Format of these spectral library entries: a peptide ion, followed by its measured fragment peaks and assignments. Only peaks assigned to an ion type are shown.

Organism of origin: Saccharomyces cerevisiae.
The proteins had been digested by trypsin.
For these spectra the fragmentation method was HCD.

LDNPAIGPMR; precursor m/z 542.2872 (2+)
175.120   768 y1+
201.125   443 a2+
229.121   773 b2+
343.168   175 b3+
371.211   157 y7++
440.219   178 b4+
443.208   157 y4-NH3+
460.238   999 y4+
573.320   514 y5+
644.363   335 y6+
741.413   580 y7+
Conf.: near certain

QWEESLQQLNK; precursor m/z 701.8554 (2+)
101.071   561 a1+
102.055   836 immonium E
129.103   999 y1-H2O+
130.086   564 y1-NH3+
147.114   684 y1+
241.085   198 int(EE-H2O)
242.152   286 int(LQ)
244.132   208 y2-NH3+
257.125   146 int(QQ)
259.095   344 int(EE)
261.157   769 y2+
287.152   738 a2+
297.136   336 b2-H2O+
298.120   874 b2-NH3+
315.147   183 b2+
374.244   263 y3+
426.179   235 b3-H2O+
427.164   410 b3-NH3+
485.275   394 y4-NH3+
502.302   378 y4+
555.223   189 b4-H2O+
613.336   253 y5-NH3+
630.357   534 y5+
642.257   175 b5-H2O+
643.240   210 b5-NH3+
692.853   810 precursor-H2O++
743.448   371 y6+
813.445   183 y7-NH3+
830.482   825 y7+
883.397   265 b7-H2O+
959.523   769 y8+
1011.460   243 b8-H2O+
1012.443   259 b8-NH3+
1070.563   155 y9-H2O+
1071.560   179 y9-H2O+ iso1
1088.562   604 y9+
Conf.: near certain